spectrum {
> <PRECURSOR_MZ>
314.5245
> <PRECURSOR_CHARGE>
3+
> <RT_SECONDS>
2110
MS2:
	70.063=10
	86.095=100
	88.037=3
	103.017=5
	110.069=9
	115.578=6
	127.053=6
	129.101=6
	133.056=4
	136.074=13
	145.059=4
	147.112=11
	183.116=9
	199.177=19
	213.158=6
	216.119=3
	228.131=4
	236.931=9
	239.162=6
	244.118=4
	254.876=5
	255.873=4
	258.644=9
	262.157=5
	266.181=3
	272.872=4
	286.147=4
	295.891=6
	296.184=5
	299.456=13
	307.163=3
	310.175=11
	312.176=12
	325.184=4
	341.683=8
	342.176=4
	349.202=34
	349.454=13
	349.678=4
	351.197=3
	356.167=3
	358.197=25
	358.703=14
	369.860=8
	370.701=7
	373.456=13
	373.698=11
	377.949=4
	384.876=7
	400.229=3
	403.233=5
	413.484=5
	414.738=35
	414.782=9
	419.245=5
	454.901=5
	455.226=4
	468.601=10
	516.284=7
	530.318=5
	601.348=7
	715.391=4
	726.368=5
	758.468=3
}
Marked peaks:
* 147.112 = y1
* 530.318 = y4
* 601.348 = y5
* 715.391 = y6
* 358.197 = y6^2
* 414.738 = y7^2
* 129.101 = y1-H2O
* 349.678 = y6-NH3^2
* 199.177 = a2
* 86.095 = immonium L/I
* 110.069 = immonium H
Interpretation: LLNAHFVK [strong]
PTMs: none; Monoisotopic mass: 940.5494 Da; Mass error: +2.4 ppm; Cleavages seen: 5 of 7; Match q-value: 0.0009; Observed mass: 940.552 Da

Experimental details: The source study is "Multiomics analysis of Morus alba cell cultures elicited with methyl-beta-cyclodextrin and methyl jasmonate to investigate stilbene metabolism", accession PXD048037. The specimen is from Morus alba. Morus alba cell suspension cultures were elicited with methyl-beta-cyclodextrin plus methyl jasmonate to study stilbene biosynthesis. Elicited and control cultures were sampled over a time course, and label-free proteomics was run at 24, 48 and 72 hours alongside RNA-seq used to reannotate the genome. Experimental condition: material: suspension culture cells; extract: total protein, phenol extraction, tryptic digest; treatment: control (unelicited); time: 72 h. Peptides were produced with trypsin as the protease. Which instrument and fragmentation? 6550 iFunnel Q-TOF LC/MS and CID.